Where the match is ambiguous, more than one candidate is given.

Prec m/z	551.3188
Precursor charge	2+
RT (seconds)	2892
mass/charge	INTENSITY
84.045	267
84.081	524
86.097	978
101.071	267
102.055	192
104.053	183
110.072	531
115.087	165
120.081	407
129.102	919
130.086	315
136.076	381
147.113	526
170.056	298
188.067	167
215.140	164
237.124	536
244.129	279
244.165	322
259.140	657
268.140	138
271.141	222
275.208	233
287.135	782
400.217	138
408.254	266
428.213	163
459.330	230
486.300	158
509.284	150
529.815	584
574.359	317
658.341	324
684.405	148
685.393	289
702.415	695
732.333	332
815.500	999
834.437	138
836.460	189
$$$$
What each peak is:
147.113	y1
275.208	y2
459.330	y4
574.359	y5
702.415	y6
815.500	y7
408.254	y7(2+)
486.300	y9(2+)
188.067	b2
287.135	b3
400.217	b4
129.102	y1-H2O
130.086	y1-NH3
684.405	y6-H2O
685.393	y6-NH3
170.056	b2-H2O
259.140	a3
428.213	IQDA internal
84.045	imm. Q-NH3
84.081	imm. K-NH3
86.097	imm. L/I
101.071	imm. Q
Ranking:
* (+43.01)-SGVIQDALKK | 99%
Molecular formula: C47H84N14O16
Monoisotopic mass: 1100.6190 Da
Explained intensity: 64%
Protein match: Kinectin (KTN1, Q86UP2)
Location: 312-321
Neutral mass: 1100.623 Da
Order not shown by the fragments: A7-L8

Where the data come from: Organism of origin: Homo sapiens. Experimental condition: strain: U2OS; treatment: hydroxyurea; time: 24 h; extract: His10-SUMO-2 conjugate purification (denaturing). Peptides were produced with trypsin as the protease. The peptide ions were fragmented by HCD.